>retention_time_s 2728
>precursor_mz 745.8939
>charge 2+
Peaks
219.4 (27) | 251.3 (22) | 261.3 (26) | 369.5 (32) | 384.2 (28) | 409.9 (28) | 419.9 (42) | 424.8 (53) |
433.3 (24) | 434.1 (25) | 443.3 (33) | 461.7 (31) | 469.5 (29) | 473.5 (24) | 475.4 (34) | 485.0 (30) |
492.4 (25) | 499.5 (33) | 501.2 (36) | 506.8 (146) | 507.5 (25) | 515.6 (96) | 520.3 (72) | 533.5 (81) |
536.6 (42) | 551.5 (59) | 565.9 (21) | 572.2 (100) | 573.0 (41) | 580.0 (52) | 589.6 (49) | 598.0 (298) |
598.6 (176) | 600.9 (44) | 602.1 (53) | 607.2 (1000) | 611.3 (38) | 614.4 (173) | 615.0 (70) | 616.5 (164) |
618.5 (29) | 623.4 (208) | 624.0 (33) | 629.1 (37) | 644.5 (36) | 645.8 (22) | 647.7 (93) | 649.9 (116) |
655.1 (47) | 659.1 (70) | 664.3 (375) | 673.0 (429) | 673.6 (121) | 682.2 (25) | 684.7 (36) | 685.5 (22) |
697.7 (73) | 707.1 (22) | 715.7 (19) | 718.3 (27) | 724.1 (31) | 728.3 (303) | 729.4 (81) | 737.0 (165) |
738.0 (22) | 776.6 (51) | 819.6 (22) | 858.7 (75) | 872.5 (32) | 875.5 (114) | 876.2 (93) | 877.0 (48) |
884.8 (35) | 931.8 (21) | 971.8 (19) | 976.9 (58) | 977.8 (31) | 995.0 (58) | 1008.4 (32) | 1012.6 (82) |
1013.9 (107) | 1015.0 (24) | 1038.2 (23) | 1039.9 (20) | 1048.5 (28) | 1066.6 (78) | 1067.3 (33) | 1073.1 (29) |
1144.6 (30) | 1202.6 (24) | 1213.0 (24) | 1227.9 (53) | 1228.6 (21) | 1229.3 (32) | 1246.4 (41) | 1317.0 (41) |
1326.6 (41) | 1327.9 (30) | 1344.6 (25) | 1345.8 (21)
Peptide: YDSIHGRFPATVK
Assignment confidence: 99%
Elemental formula: C68H103N19O19; Calculated mass: 1489.7678 Da; Share of listed intensity explained: 46%; Bonds covered: 9 of 12; Protein: Glyceraldehyde-3-phosphate dehydrogenase (gap, A0A2L1D359); Protein positions: 49-61; Observed mass: 1489.773 Da
Explained peaks: 515.6 y5, 875.5 y8, 1012.6 y9, 506.8 y9^2+, 607.2 y11^2+, 664.3 y12^2+, 616.5 b5, 673.6 b6, 1144.6 b10, 623.4 b11^2+, 1344.6 b12, 673.0 b12^2+, 644.5 y6-H2O, 598.0 y11-H2O^2+, 261.3 b2-H2O, 1228.6 b11-NH3, 251.3 a2, 737.0 parent-H2O^2+, 1345.8 b12 iso1

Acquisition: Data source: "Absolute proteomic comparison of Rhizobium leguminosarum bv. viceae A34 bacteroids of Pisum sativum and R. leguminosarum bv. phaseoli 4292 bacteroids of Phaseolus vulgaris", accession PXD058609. The digest was prepared with trypsin. Acquired on LTQ Orbitrap with CID. Fragment tolerance: 0.5 m/z.